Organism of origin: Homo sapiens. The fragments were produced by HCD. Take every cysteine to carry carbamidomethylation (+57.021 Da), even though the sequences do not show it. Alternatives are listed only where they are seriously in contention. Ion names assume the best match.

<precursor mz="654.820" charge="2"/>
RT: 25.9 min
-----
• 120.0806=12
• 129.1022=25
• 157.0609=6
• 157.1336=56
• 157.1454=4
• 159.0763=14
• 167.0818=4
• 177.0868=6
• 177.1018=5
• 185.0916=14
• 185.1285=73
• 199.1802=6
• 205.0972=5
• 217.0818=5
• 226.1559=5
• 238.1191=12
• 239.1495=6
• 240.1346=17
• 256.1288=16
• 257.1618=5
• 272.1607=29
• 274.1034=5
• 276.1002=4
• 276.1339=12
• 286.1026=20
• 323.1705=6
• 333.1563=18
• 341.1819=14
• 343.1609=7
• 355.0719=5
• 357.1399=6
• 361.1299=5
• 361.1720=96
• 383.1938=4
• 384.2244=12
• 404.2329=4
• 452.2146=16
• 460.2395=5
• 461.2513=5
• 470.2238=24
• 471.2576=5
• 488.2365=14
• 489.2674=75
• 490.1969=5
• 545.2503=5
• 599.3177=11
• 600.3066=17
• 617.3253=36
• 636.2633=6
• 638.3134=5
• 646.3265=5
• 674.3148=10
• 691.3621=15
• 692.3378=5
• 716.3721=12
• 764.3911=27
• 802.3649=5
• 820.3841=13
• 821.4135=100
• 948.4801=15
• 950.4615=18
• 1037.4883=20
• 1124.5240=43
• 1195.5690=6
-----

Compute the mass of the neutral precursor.
Mass (neutral) 1307.625 Da, computed as (m/z − 1.00728) × 2.

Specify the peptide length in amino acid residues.
Length: 13 residues.

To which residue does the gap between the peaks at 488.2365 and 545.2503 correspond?
The residue mass of glycine (G) is 57.0215, which matches the gap of 57.0138.

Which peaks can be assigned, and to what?
ion	m/z
y2 +AS	177.0868
y4 +PS	361.1720
y5 +K	489.2674
y6 +Q	617.3253
y7 +F	764.3911
y8 +G	821.4135
y9 +E	950.4615
y10 +S	1037.4883
y11 +S	1124.5240
y12 +A	1195.5690
b2 +LA	185.1285
b3 +S	272.1607
b5 +SE	488.2365
b6 +G	545.2503
b8 +FQ	820.3841
b9 +K	948.4801
y2-H2O	159.0763
y4-H2O	343.1609
y5-H2O	471.2576
y6-H2O	599.3177
y6-NH3	600.3066
b4-H2O	341.1819
b5-H2O	470.2238
b7-H2O	674.3148
b8-H2O	802.3649
a2	157.1336
a5	460.2395
internal PS-H2O	167.0818
internal GF-CO	177.1018
internal PS	185.0916
internal GF	205.0972
internal SE	217.0818
internal KP	226.1559
internal PSA-H2O	238.1191
internal PSA	256.1288
internal QK	257.1618
internal SEG	274.1034
internal FQ	276.1339
internal GFQ	333.1563
internal KPSA	384.2244
internal GFQK	461.2513
imm F	120.0806

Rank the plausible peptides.
LASSEGFQKPSAS
Confidence: 0.90

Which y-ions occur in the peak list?
y2, y4, y5, y6, y7, y8, y9, y10, y11 and y12.

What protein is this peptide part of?
Cingulin (CGN, Q9P2M7), residues 1034 to 1046.